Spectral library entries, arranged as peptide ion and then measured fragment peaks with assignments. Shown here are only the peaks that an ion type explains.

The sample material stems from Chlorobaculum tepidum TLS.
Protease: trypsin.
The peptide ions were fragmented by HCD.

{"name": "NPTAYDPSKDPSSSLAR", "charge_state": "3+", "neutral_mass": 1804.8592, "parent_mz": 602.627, "msms": [[184.108, 5, "a2+"], [185.092, 7, "internal PS"], [195.076, 8, "b2-NH3+"], [199.107, 9, "internal PT"], [212.103, 9, "b2+"], [279.097, 14, "internal YD"], [295.140, 7, "b3-H2O+"], [313.187, 8, "internal PSK"], [331.161, 5, "internal SKD"], [359.198, 12, "y7++"], [367.161, 5, "b4-NH3+"], [428.213, 22, "internal DPSK"], [446.272, 7, "y4+"], [480.759, 8, "y9++"], [524.275, 5, "y10++"], [533.304, 14, "y5+"], [548.235, 9, "internal PTAYD"], [563.797, 6, "y11-H2O++"], [564.613, 5, "y16+++"], [572.802, 54, "y11++"], [620.336, 16, "y6+"], [630.314, 12, "y12++"], [711.846, 8, "y13++"], [717.389, 100, "y7+"], [747.365, 16, "y14++"], [797.889, 16, "y15++"], [832.416, 29, "y8+"], [960.507, 6, "y9+"], [1047.543, 7, "y10+"], [1144.595, 12, "y11+"]]}
ID confidence: 99%

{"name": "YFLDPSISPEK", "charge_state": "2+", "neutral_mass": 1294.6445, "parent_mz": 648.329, "msms": [[185.092, 11, "internal PS"], [201.123, 13, "internal SI"], [227.103, 6, "internal PE"], [283.144, 96, "a2+"], [311.139, 40, "b2+"], [355.197, 6, "y3-H2O+"], [373.209, 28, "y3+"], [376.186, 8, "internal FLD"], [379.206, 7, "y7++"], [460.242, 23, "y4+"], [660.358, 9, "y6+"], [757.409, 100, "y7+"], [872.436, 26, "y8+"], [985.521, 31, "y9+"]]}
ID confidence: 99%

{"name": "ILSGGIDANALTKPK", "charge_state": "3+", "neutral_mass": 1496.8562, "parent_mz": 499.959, "msms": [[183.113, 8, "internal LS-H2O"], [199.181, 100, "a2+"], [201.123, 16, "internal LS"], [202.082, 24, "internal SGG"], [226.155, 14, "y2-H2O+"], [227.176, 27, "b2+"], [230.150, 18, "internal TK"], [244.166, 62, "y2+"], [286.140, 12, "internal GID"], [301.115, 7, "internal DAN"], [315.167, 15, "internal LSGG"], [372.152, 12, "internal DANA"], [372.261, 18, "y3+"], [473.309, 28, "y4+"], [479.272, 7, "y9++"], [564.325, 12, "y11++"], [586.393, 26, "y5+"], [592.836, 17, "y12++"], [636.352, 55, "y13++"], [657.430, 23, "y6+"], [692.893, 10, "y14++"], [771.472, 31, "y7+"], [842.509, 31, "y8+"], [940.513, 14, "y9-NH3+"], [957.536, 83, "y9+"], [1184.662, 8, "y12+"]]}
ID confidence: 99%